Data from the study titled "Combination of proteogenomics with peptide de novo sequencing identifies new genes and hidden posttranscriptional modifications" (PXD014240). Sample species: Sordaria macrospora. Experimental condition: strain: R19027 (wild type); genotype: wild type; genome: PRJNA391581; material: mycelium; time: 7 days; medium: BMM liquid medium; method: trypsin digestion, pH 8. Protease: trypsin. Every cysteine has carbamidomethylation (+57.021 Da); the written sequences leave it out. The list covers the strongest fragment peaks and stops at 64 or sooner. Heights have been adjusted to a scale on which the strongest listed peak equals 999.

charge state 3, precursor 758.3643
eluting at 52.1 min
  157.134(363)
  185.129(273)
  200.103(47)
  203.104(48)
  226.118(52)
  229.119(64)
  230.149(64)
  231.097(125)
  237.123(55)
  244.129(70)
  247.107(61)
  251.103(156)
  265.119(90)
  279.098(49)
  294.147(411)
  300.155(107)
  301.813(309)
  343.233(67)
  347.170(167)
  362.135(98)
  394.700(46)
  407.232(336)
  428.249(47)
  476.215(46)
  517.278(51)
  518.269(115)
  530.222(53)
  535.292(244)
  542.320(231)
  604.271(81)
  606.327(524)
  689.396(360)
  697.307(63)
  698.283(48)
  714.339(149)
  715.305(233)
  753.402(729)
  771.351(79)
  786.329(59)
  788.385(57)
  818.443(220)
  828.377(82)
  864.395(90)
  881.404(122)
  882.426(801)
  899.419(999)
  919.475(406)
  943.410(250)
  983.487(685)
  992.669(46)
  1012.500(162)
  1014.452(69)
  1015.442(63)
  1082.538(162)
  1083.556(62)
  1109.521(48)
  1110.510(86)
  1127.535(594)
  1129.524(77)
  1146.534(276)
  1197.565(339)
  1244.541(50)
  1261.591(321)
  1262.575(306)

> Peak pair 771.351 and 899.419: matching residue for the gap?
gap=128.068; residue=glutamine (Q); residue mass=128.059

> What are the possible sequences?
LADKNGDGQIDYTEFAQIM[Oxidation]K [0.99]

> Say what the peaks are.
ion	m/z
b9	899.42
y7	882.43
y6	753.40
y8	983.49
b11	1127.54
y5	606.33
y2	294.15
a2	157.13
y6-CH4SO	689.40
y3	407.23
y10	1261.59
y9	1146.53
b2	185.13
y4	535.29
y7-CH4SO	818.44
int. FAQ	347.17
b10	1012.50
int. DY-CO	251.10
b7	714.34
int. TE	231.10
b9-H2O	881.40
y4-NH3	518.27
b3	300.16
int. YT	265.12
b11-NH3	1110.51
b8	771.35
y9-NH3	1129.52
int. DK	244.13
y3-CH4SO	343.23
int. ID	229.12
y2-CH4SO	230.15
b7-NH3	697.31
int. YT-H2O	247.11
int. YT-CO	237.12
y4-H2O	517.28
y10-NH3	1244.54
int. DY	279.10
int. TE-CO	203.10
b11-H2O	1109.52
int. AQ	200.10
b4	428.25
int. EFAQ	476.22

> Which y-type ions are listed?
y2, y3, y4, y5, y6, y7, y8, y9 and y10.

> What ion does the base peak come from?
The signal at m/z 899.419 corresponds to b9, namely the first 9 residues (LADKNGDGQ), charge 1+.